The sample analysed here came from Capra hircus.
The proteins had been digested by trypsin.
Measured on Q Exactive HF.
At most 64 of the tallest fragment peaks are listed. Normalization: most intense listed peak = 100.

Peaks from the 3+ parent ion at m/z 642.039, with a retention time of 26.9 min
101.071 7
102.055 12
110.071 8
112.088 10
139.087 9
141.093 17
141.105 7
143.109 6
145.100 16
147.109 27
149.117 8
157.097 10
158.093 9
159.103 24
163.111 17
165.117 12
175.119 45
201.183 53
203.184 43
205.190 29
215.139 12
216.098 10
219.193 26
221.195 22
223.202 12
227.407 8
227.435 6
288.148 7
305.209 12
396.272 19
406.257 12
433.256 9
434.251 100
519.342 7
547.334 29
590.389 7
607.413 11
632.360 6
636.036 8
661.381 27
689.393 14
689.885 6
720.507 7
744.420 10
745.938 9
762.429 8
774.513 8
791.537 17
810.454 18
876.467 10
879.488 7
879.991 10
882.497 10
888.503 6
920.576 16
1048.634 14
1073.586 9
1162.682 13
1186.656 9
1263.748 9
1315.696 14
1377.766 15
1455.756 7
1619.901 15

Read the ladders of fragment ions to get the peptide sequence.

The neutral mass calculated from the precursor m/z 642.039 and charge 3+ is 1923.095 Da.

Take water plus a proton (19.018) as the start and read the y series from the C-terminus:
y1 175.119: +156.101 = R
y2 607.413: +432.294 = K(+304.21)
y3 720.507: +113.094 = L/I
y4 791.537: +71.030 = A
y5 920.576: +129.039 = E
y6 1048.634: +128.058 = Q
y7 1162.682: +114.048 = N
y8 1263.748: +101.066 = T
Delta mass, final y ion to intact peptide (MH+): 660.35 = a stretch that the mass alone does not identify

b series, reading in from the N-terminus, initial value a proton (1.007):
b1 434.251: +433.244 = E with the terminal +304.21
b2 547.334: +113.083 = L/I
b3 661.381: +114.047 = N
b4 762.429: +101.048 = T
b5 876.467: +114.038 = N

The assignment is [iTRAQ8plex]-EINTNQEALK[iTRAQ8plex]R, and calculation gives its mass as 1923.100 Da. The ladders do not distinguish L from I.

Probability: 99%
Fragment ions:
| m/z | ion |
|---|---|
| 101.071 | Q immonium |
| 102.055 | E immonium |
| 112.088 | R-NH3 immonium |
| 158.093 | y1-NH3 |
| 175.119 | y1 |
| 216.098 | int(NT) |
| 305.209 | whole tag |
| 396.272 | y4²⁺ |
| 406.257 | a1 |
| 434.251 | b1 |
| 519.342 | a2 |
| 547.334 | b2 |
| 590.389 | y2-NH3 |
| 607.413 | y2 |
| 632.360 | y8²⁺ |
| 636.036 | precursor-H2O³⁺ |
| 661.381 | b3 |
| 689.393 | y9²⁺ |
| 720.507 | y3 |
| 744.420 | b4-H2O |
| 745.938 | y10²⁺ |
| 762.429 | b4 |
| 774.513 | y4-NH3 |
| 791.537 | y4 |
| 876.467 | b5 |
| 920.576 | y5 |
| 1048.634 | y6 |
| 1162.682 | y7 |
| 1263.748 | y8 |
| 1377.766 | y9 |